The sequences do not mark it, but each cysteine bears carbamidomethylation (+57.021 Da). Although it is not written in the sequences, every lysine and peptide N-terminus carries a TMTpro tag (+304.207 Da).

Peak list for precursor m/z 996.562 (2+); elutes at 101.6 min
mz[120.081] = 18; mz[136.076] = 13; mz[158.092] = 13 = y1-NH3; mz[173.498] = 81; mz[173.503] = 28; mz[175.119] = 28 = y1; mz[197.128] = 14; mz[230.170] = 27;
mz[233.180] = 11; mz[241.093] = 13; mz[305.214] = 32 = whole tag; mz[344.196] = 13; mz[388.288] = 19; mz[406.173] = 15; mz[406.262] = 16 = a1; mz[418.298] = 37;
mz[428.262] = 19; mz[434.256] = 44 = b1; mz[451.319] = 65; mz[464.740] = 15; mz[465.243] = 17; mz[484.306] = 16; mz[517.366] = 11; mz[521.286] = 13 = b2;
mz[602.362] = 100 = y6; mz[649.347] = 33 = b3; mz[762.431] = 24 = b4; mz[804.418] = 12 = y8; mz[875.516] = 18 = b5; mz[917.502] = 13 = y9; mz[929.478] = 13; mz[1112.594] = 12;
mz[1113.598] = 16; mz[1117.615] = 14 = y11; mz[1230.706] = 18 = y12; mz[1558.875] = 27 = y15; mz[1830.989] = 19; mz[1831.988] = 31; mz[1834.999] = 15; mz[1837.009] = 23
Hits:
1. ESQILSLLSDIGSGIR 0.99
Modifications: only the fixed ones
Molecular formula: C80[13C]7H151N21[15N]2O29
Theoretical neutral mass: 1991.1224 Da
Explained intensity: 42%
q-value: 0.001
Protein match: Inhibitor of nuclear factor kappa-B kinase subunit alpha (Chuk, A6JHE8)
Protein's organism: Rattus norvegicus
Measured neutral mass: 1991.109 Da

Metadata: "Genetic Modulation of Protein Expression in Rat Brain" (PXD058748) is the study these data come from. Organism of origin: Rattus norvegicus. Experimental condition: material: whole brain. Protein cleavage by trypsin. Instrument used: Orbitrap Fusion. Fragmentation used: HCD.